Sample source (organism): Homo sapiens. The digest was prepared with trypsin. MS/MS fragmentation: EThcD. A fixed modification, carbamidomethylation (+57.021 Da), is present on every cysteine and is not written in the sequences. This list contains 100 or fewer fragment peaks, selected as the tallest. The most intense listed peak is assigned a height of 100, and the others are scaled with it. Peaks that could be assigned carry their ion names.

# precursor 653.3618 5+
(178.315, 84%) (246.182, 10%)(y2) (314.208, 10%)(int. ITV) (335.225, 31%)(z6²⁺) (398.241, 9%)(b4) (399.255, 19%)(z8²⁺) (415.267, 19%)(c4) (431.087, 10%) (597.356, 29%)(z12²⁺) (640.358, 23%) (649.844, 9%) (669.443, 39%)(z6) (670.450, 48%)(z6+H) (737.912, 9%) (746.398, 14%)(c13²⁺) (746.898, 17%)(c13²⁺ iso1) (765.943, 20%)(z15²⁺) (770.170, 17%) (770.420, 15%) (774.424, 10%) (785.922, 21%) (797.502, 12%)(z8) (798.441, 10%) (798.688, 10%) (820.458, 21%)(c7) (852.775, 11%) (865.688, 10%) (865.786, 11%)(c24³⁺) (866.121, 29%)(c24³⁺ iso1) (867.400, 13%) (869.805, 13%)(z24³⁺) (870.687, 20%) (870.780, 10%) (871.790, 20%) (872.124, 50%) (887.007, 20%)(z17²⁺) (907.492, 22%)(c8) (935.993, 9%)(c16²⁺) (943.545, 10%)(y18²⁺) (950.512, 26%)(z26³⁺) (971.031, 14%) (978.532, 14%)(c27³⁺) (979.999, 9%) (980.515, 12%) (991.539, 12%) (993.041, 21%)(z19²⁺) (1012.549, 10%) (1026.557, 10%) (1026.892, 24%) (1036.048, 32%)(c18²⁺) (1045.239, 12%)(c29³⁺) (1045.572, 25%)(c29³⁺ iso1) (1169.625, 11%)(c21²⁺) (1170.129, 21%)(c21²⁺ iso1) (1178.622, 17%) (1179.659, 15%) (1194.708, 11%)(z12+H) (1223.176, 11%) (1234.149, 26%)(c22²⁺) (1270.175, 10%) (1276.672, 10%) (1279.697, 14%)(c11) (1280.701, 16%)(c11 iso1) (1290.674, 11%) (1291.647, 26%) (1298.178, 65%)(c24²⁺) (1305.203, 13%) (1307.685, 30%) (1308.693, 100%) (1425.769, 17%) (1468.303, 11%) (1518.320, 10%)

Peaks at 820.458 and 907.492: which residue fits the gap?
The distance between the peaks is 87.034, which fits the residue mass of serine (S), 87.032.

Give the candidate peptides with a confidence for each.
1) GIQVEIYSFPKDPEIHLSGPLEAGKPITVK (99%)

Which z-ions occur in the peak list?
z6, z8, z12, z15, z17, z19, z24 and z26.

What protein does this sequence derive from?
Vascular cell adhesion protein 1 (VCAM1, P19320), residues 107 to 136.

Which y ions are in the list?
y2 and y18.

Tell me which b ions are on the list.
b4.